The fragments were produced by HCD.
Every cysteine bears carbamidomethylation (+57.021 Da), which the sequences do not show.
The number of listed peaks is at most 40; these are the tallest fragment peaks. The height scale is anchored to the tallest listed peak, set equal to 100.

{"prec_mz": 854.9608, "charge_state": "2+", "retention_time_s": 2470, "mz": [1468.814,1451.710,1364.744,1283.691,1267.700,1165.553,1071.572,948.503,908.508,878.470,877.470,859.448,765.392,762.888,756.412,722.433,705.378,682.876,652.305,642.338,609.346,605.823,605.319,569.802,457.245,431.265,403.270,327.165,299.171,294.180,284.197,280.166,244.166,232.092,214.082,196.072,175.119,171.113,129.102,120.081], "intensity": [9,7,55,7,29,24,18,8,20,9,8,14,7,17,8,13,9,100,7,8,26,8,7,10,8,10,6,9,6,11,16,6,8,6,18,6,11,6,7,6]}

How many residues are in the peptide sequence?
15 residues.

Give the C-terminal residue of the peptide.
Residue: arginine (R).

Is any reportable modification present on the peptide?
No.

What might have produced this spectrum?
GSSLPPVYWLPSIHR
Estimated confidence: 99%
Other possibilities: none found

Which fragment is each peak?
y1 175.12, b3-18 214.08, b3 232.09, int(PPV) 294.18, b4-18 327.17, int(PPVY) 457.25, y5 609.35, y11^2+ 682.88, y6 722.43, y7 908.51, y8 1071.57, y10 1267.70, y11 1364.74

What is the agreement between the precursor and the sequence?
The theoretical m/z is 854.9621, which gives an error of -1.5 ppm.

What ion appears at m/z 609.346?
What appears at m/z 609.346 is y5, namely the last 5 residues (PSIHR), charge 1+.

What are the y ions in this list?
y1, y5, y6, y7, y8, y10 and y11.

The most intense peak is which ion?
m/z 682.876 is assigned as y11^2+, that is, the last 11 residues (PPVYWLPSIHR), charge 2+.